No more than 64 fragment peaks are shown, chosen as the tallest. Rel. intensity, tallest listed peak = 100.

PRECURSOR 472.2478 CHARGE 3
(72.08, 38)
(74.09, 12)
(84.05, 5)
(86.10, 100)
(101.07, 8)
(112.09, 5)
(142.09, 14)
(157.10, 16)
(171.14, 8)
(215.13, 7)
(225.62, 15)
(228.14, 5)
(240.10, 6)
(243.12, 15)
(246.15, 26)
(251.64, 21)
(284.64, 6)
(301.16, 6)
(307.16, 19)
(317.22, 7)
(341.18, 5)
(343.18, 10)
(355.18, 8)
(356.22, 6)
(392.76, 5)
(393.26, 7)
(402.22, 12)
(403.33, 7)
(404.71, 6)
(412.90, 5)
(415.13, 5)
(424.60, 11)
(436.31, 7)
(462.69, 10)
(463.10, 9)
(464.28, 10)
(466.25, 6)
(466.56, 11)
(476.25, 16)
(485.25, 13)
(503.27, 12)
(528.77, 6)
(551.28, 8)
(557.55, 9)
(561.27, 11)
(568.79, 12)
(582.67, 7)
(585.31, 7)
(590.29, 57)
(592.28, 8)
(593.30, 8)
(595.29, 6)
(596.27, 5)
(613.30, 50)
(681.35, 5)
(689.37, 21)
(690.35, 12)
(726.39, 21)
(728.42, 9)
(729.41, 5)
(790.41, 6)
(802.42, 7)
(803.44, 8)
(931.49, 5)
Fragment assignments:
ion	m/z
imm. V	72.08
imm. E-H2O	84.05
imm. L/I	86.10
imm. Q	101.07
b2+	228.14
b5++	307.16
b6-NH3++	355.18
prec-H2O+++	466.25
y4+	476.25
b4+	485.25
b10-NH3++	568.79
y10-H2O++	585.31
y5+	590.29
b5-H2O+	595.29
b5-NH3+	596.27
b5+	613.30
y6+	689.37
b6+	726.39
Rank 1: RAEQQLVNDVSR
ID confidence: 90%
Molecular formula: C57H99N21O21
Calculated mass: 1413.7324 Da
Precursor error: -7.7 ppm
Matched intensity: 49%
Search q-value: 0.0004
Neutral mass: 1413.722 Da
Order not shown by the fragments: R1-A2, E3-Q4, D9-R12

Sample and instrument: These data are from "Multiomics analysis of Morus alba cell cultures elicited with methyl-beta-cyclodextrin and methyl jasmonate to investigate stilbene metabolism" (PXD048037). Taxonomy: Morus alba. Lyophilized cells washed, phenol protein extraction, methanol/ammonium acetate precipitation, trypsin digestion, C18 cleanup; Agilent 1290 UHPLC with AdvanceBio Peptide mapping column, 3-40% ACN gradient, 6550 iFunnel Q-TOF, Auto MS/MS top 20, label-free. Conditions of this sample: material: suspension culture cells; extract: total protein, phenol extraction, tryptic digest; time: 72 h. Peptides were produced with trypsin as the protease. Instrument: 6550 iFunnel Q-TOF LC/MS, CID.